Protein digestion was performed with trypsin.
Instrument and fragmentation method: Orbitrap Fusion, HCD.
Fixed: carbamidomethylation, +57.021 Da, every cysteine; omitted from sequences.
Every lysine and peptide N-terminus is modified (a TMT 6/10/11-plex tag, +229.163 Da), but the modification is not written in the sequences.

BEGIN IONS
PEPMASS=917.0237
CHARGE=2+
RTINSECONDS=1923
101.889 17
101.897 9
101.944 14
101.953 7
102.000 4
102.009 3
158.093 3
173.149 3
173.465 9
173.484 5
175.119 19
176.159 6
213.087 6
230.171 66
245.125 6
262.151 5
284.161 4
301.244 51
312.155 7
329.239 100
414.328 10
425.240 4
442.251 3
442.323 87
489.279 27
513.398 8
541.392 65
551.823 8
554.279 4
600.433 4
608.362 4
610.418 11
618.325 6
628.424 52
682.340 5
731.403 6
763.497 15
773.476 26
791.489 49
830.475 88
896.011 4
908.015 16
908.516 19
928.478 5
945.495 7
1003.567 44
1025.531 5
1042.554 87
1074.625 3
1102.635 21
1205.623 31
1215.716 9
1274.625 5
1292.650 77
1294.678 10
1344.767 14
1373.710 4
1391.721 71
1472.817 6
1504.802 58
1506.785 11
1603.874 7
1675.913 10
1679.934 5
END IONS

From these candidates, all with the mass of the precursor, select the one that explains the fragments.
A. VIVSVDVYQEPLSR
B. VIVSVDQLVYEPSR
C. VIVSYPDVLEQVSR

Which one? C, VIVSYPDVLEQVSR. The matched b and y ions number 10 for A, 10 for B and 22 for C.

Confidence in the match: 99%
Peaks accounted for:
- 175.119: y1
- 262.151: y2
- 489.279: y4
- 618.325: y5
- 731.403: y6
- 830.475: y7
- 945.495: y8
- 1042.554: y9
- 1205.623: y10
- 1292.650: y11
- 1391.721: y12
- 1504.802: y13
- 329.239: b1
- 442.323: b2
- 541.392: b3
- 628.424: b4
- 791.489: b5
- 1003.567: b7
- 1102.635: b8
- 1215.716: b9
- 1344.767: b10
- 1472.817: b11
- 158.093: y1-NH3
- 245.125: y2-NH3
- 928.478: y8-NH3
- 1025.531: y9-NH3
- 1373.710: y12-H2O
- 610.418: b4-H2O
- 773.476: b5-H2O
- 301.244: a1
- 414.328: a2
- 513.398: a3
- 600.433: a4
- 763.497: a5
- 908.015: p-H2O++
- 908.516: p-NH3++
- 213.087: internal-PD
- 312.155: internal-PDV
- 425.240: internal-PDVL
- 554.279: internal-PDVLE
- 682.340: internal-PDVLEQ
- 230.171: cleaved tag